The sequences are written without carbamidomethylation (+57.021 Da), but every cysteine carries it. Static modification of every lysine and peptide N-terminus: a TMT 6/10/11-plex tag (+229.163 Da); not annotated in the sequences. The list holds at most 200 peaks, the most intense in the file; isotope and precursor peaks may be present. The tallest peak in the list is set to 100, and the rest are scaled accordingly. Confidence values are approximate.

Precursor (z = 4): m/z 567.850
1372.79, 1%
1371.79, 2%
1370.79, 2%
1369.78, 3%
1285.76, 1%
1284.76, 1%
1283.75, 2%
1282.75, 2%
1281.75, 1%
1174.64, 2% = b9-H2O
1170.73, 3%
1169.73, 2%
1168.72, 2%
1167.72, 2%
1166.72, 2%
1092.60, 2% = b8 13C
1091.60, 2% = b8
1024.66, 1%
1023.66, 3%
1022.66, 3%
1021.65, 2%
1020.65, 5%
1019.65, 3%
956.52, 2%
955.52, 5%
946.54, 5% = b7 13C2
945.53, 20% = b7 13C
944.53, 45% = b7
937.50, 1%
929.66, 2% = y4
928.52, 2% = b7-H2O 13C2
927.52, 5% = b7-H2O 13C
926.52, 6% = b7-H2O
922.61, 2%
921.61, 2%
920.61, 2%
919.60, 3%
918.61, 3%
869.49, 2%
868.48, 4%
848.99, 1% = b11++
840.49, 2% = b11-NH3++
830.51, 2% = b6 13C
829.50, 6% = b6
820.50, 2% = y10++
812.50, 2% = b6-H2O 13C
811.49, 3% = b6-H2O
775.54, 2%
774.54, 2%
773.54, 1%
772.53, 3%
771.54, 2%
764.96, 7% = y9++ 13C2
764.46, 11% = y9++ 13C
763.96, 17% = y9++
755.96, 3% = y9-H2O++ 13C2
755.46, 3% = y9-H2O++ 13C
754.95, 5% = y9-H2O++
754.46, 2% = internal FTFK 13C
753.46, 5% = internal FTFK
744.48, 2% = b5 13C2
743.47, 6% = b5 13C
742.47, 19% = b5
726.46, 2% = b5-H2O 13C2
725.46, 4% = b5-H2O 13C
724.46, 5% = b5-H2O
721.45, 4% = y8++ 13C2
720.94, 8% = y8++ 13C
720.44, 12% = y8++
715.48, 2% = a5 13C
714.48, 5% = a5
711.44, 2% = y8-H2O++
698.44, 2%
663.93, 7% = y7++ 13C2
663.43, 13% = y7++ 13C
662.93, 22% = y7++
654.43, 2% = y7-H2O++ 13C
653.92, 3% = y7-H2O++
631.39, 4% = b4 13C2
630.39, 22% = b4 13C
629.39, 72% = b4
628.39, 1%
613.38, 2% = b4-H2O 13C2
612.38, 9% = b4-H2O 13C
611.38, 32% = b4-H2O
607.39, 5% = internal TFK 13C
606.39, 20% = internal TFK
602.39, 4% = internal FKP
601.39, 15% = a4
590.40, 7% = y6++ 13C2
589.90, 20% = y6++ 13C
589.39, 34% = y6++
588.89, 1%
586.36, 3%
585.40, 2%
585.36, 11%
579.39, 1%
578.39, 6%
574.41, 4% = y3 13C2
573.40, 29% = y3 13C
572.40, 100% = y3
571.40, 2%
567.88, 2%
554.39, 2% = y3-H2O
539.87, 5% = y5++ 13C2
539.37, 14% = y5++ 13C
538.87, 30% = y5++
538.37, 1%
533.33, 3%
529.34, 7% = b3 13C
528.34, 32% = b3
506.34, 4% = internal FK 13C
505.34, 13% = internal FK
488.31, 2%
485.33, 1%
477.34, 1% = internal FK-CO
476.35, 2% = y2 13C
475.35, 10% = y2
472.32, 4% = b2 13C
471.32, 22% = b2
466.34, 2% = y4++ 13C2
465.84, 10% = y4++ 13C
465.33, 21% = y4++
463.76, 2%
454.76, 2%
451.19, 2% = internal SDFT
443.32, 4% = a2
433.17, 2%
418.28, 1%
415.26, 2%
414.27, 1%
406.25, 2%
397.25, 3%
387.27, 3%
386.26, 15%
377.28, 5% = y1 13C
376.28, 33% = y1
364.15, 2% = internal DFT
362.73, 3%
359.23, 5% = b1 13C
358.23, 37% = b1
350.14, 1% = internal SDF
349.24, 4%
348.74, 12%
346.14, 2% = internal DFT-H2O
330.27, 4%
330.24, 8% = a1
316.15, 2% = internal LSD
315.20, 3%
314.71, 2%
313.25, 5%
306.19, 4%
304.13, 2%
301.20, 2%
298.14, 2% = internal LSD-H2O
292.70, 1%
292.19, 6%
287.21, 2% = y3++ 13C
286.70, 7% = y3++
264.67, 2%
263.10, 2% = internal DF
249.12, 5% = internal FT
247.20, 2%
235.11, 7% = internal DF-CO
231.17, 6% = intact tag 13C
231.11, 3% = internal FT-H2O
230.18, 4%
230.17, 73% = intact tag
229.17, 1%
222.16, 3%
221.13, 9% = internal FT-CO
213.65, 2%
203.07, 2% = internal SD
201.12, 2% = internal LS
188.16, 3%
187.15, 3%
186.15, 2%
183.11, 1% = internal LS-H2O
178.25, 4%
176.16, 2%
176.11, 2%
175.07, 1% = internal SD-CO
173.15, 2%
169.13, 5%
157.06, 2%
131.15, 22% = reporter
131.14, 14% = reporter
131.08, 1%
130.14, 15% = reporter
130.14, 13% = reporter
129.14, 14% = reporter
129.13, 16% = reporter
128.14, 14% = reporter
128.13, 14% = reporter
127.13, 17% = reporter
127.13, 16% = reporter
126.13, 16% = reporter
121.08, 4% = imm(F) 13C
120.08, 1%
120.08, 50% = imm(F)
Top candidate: QIGTLSDFTFKPVK
Assignment confidence: 0.99
Not ruled out: -
Matched intensity: 84%; Bond coverage: 13 of 13; Protein: Putative cell wall binding repeat 2-containing protein (Dhaf_4483, B8FWI6); Protein positions: 500-513; Protein's organism: Desulfitobacterium hafniense; Observed mass: 2267.371 Da

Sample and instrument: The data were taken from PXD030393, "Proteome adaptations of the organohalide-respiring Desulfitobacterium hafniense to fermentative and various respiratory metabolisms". This one is from Desulfitobacterium hafniense DCB-2. Desulfitobacterium hafniense strain DCB-2 was grown in six conditions (pyruvate fermentation and five respiratory combinations of electron donors: pyruvate, lactate, H2; and acceptors: fumarate, the organohalide 3-chloro-4-hydroxyphenylacetate) to identify proteins linked to each energy metabolism. Triplicate cultures (18 samples) were split over two TMT10plex sets with a pooled bridge channel, each set fractionated into 12 OFF-Gel fractions. Proteolysis: trypsin. Fragmentation: HCD; instrument: Orbitrap Fusion Lumos.